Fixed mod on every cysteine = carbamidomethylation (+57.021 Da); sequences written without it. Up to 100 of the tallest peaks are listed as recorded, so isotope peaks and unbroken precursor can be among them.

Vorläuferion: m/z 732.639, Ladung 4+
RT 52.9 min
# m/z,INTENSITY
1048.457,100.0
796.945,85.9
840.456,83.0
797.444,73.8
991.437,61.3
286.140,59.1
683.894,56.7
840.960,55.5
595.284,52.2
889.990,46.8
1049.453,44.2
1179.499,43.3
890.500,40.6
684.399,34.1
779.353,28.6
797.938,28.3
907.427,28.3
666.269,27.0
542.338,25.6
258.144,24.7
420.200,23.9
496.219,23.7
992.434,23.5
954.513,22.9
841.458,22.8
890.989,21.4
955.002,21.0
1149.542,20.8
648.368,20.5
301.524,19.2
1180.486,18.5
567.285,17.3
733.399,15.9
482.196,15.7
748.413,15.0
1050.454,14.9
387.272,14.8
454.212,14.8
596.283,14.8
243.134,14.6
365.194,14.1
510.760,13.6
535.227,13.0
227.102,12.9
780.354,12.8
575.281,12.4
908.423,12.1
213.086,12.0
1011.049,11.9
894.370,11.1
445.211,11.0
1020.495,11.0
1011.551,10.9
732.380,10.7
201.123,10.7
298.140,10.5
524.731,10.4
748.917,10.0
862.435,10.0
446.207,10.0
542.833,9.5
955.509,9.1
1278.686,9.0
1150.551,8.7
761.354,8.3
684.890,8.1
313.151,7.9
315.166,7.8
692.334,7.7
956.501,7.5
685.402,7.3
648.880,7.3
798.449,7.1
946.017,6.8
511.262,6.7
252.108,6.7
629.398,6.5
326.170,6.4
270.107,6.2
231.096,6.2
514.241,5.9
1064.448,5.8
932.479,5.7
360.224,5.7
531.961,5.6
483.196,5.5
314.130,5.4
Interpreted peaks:
b2-H2O	213.086
int PE	227.102
b2	231.096
int LE	243.134
int NH	252.108
b5²⁺	298.140
int PSQ	313.151
int NHL	365.194
y3	387.272
b8-H2O²⁺	445.211
b8²⁺	454.212
b4	482.196
b4 M+1	483.196
b9²⁺	510.760
b9²⁺ M+1	511.262
y9²⁺	542.338
a5	567.285
b10²⁺	575.281
b5	595.284
b5 M+1	596.283
y5	629.398
y11²⁺	648.368
y12²⁺	683.894
y12²⁺ M+1	684.399
b6	692.334
y13²⁺	748.413
y13²⁺ M+1	748.917
b7-H2O	761.354
b7	779.353
b7 M+1	780.354
y14²⁺	796.945
y14²⁺ M+1	797.444
y15²⁺	840.456
y15²⁺ M+1	840.960
y15²⁺ M+2	841.458
y16²⁺	889.990
b8	907.427
b8 M+1	908.423
y17-NH3²⁺	946.017
y17²⁺	954.513
y18²⁺	1011.049
y18²⁺ M+1	1011.551
b9	1020.495
b10	1149.542
b10 M+1	1150.551
Candidate: TENHLPSQLEVSPEAPDRNLALELVR - very high
PTMs: none; Elemental formula: C126H207N37O43; Explained intensity: 55%; Cleavages seen: 16 of 25; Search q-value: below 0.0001; From protein: Fructose-1,6-bisphosphatase (glpX, A0ABY6IAY5); Protein's organism: Streptomyces peucetius; Measured neutral mass: 2926.527 Da
Likely co-fragmented peptide: DGIMGPDLMDNMR, 2+, precursor 732.82. Ions: b3 286.140, y3 420.200, y4 535.227, y5 666.269, y8 991.437, y9 1048.457, y10 1179.499

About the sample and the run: The specimen is from Streptomyces peucetius subsp. caesius. The digestion used trypsin. Instrument and fragmentation method: Q Exactive HF, HCD.